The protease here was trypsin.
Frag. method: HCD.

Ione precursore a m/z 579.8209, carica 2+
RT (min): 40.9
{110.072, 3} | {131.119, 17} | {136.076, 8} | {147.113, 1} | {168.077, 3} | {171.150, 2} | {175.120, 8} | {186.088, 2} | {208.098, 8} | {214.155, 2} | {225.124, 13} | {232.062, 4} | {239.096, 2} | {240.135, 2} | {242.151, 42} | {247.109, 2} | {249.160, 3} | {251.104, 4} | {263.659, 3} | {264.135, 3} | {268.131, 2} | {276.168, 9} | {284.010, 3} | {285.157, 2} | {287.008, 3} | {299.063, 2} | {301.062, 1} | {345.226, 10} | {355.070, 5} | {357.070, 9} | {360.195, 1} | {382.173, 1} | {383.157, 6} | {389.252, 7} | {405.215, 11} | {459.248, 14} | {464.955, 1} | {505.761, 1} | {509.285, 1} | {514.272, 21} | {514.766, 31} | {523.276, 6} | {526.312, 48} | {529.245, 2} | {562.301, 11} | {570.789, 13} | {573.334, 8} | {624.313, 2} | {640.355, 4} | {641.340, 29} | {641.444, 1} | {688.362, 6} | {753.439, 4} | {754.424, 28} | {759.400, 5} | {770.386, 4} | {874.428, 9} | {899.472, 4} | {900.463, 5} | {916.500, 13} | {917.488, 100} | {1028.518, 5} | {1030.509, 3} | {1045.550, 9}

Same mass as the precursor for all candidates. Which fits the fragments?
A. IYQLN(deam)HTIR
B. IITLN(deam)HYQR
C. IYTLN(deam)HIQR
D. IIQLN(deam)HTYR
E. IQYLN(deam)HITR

The answer is E. Ion types: b and y; matched: 10 for A, 3 for B, 3 for C, 3 for D and 14 for E.

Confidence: firm, 99%
Identified fragments: {"175.120": "y1", "276.168": "y2", "389.252": "y3", "526.312": "y4", "263.659": "y4++", "641.340": "y5", "754.424": "y6", "917.488": "y7", "459.248": "y7++", "1045.550": "y8", "523.276": "y8++", "242.151": "b2", "405.215": "b3", "770.386": "b6", "509.285": "y4-NH3", "624.313": "y5-NH3", "899.472": "y7-H2O", "900.463": "y7-NH3", "1028.518": "y8-NH3", "514.272": "y8-H2O++", "514.766": "y8-NH3++", "225.124": "b2-NH3", "214.155": "a2", "529.245": "internal YLN(deam)H", "110.072": "imm. H", "136.076": "imm. Y"}